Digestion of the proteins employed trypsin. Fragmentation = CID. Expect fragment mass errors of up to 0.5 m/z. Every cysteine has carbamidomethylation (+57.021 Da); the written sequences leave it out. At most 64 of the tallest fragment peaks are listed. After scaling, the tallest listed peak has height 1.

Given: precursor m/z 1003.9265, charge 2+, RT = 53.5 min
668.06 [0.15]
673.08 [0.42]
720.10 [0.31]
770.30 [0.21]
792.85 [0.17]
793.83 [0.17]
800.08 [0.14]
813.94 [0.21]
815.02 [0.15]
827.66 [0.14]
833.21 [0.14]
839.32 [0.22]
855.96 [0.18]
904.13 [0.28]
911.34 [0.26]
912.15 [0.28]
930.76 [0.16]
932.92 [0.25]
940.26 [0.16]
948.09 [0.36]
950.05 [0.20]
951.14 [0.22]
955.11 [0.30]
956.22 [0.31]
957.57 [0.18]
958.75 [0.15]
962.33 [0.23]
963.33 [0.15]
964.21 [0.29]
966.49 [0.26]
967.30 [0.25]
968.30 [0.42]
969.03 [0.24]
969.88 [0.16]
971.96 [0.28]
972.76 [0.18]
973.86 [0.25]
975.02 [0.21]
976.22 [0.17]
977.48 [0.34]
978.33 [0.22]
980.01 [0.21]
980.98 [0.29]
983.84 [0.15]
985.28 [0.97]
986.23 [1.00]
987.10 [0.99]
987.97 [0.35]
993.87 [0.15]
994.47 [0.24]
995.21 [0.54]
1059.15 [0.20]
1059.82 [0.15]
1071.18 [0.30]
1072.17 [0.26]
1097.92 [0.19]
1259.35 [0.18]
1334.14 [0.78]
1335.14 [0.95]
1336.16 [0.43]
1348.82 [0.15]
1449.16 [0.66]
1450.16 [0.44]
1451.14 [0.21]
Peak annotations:
y6 720.10
y7 833.21
y8 948.09
y11 1334.14
y12 1449.16
y14++ 839.32
b6 673.08
b9 1059.15
b8-H2O 912.15
y12 13C 1450.16
Proposed peptide: SLEEVDPCEDLSDDDIR
Conf.: 0.99
Next best: none in contention
Modifications: only the fixed ones
Molecular formula: C80H127N21O37S
Calculated monoisotopic mass: 2005.8422 Da
Intensity explained: 20%
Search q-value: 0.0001
Precursor neutral mass: 2005.838 Da